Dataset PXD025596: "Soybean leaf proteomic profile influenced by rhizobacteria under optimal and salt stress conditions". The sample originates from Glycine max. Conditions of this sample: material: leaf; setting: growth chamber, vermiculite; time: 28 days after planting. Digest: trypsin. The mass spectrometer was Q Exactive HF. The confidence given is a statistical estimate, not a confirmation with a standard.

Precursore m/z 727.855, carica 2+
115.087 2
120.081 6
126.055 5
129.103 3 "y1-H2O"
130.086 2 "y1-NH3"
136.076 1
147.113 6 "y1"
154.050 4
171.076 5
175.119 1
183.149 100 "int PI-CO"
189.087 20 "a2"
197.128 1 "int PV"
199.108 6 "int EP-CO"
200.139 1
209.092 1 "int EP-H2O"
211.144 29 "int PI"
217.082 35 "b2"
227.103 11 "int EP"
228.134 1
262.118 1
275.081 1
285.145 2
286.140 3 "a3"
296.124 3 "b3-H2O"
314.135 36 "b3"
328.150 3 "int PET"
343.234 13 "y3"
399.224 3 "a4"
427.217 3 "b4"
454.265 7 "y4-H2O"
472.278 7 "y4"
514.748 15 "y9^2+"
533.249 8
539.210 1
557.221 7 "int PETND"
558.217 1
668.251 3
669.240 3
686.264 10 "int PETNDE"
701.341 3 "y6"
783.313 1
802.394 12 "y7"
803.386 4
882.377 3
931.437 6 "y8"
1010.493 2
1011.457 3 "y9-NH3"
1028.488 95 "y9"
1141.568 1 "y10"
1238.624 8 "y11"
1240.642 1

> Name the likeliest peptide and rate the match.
{"SEPIPETNDEPVK": 0.99}

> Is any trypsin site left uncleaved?
No missed cleavages.